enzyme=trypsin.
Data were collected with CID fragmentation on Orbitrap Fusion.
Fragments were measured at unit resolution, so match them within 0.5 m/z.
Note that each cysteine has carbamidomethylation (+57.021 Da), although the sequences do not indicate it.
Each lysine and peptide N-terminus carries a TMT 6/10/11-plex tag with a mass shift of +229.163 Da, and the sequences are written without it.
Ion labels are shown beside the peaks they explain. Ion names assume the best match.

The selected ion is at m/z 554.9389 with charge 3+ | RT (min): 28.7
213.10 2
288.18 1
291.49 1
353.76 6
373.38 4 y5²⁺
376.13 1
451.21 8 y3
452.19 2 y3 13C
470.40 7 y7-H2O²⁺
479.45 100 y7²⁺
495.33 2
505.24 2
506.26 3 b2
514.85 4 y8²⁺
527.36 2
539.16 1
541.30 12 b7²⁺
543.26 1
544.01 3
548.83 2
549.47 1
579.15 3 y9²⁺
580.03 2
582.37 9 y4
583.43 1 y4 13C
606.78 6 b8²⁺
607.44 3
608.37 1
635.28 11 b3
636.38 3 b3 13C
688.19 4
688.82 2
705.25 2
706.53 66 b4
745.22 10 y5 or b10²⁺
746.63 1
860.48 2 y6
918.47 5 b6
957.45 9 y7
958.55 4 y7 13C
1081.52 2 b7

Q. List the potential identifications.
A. FEEAPDYMYLR (confidence 99%)

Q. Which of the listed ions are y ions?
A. y3, y4, y5, y6, y7, y8 and y9.

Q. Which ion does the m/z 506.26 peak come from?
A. The peak at m/z 506.26 comes from b2, that is, the first 2 residues (FE), charge 1+.

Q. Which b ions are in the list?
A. b2, b3, b4, b6, b7 and b8.

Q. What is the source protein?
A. Casein kinase I isoform alpha (CSNK1A1, P48729), residues 268 to 278.